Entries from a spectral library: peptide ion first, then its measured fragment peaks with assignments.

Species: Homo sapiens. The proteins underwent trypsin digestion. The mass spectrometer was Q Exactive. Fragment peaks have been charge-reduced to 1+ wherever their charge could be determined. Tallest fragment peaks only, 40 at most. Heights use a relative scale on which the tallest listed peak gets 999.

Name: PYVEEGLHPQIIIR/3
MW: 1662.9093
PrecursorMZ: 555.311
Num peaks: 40
143.117 41
156.075 19
157.132 29
173.127 42
175.118 82 y1
185.127 29
199.179 43 II-28 internal
201.122 44 VE-28 internal
226.117 41 PQ internal
227.174 53 II internal
229.117 41 VE internal
233.127 424 a2
235.143 64
253.129 59
261.123 276 b2
360.191 37 b3
401.284 37 y3
514.371 40 y4
537.277 30
566.253 43
614.349 81
637.327 32
642.425 62 y5
665.319 60
721.367 76
727.435 42
739.478 999 y6
760.378 28
792.406 52
866.462 28
876.538 308 y7
940.476 28
1046.642 180 y9
1157.673 50 y10-18
1175.682 140 y10
1286.713 144 y11-18
1304.724 348 y11
1403.791 675 y12
1566.859 382 y13
1663.913 157 precursor
Confidence in the match: 0.99

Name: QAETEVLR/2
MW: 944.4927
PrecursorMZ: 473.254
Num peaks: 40
147.113 145
154.097 144
155.081 127
156.076 37
172.108 34 a2
175.119 276 y1
182.092 91 b2-18
183.076 91 b2-17
185.165 33
187.107 45
201.123 39 EV-28 internal
213.087 42
228.134 82
229.118 33 EV internal
242.150 32
244.167 34
249.161 84
257.160 31
258.146 37
285.156 47
288.203 163 y2
387.273 224 y3
395.154 33
443.314 51
456.241 33
516.316 168 y4
524.205 36
617.362 357 y5
670.307 102
673.379 32
690.335 43
703.352 33
728.394 114 y6-18
746.404 415 y6
789.410 35
817.443 99 y7
834.393 38
847.448 58
927.490 999
944.515 496
Confidence in the match: 0.99